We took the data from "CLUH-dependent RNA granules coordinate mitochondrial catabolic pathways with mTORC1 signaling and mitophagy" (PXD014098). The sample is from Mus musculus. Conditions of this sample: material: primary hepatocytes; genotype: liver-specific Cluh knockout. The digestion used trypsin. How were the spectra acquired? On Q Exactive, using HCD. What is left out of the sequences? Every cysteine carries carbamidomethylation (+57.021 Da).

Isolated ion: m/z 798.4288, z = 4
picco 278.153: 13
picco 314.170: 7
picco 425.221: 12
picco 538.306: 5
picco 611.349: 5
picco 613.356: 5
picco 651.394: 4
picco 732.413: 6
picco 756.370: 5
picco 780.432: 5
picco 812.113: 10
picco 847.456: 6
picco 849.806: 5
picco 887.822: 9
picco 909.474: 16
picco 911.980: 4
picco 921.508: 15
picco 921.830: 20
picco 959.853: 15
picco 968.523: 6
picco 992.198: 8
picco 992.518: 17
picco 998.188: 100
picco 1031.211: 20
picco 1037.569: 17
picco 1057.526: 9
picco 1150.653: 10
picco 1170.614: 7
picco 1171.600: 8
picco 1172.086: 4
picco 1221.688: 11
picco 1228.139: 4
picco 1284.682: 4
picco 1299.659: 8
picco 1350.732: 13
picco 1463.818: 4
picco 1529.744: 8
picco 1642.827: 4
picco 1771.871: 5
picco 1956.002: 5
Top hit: VVDDTNITRLQLETEIEALKEELLFMK 0.99
PTMs: none
Elemental formula: C141H236N34O47S
Mass error: +0.6 ppm
Cleavages seen: 21 of 26
From protein: Keratin, type I cytoskeletal 18 (Krt18, P05784)
Residues: 181-207
Species: Mus musculus
Order not shown by the fragments: T8-Q11, T14-E15, M26-K27
Identified fragments: 278.153 y2, 314.170 b3, 425.221 y3, 538.306 y4, 611.349 y10++, 651.394 y5, 732.413 y12++, 780.432 y6, 812.113 y20+++, 847.456 y14++, 849.806 y21+++, 887.822 y22+++, 909.474 y7, 911.980 y15++, 921.508 y23+++, 959.853 y24+++, 968.523 y16++, 998.188 y25+++, 1031.211 y26+++, 1037.569 y8, 1150.653 y9, 1221.688 y10, 1350.732 y11, 1463.818 y12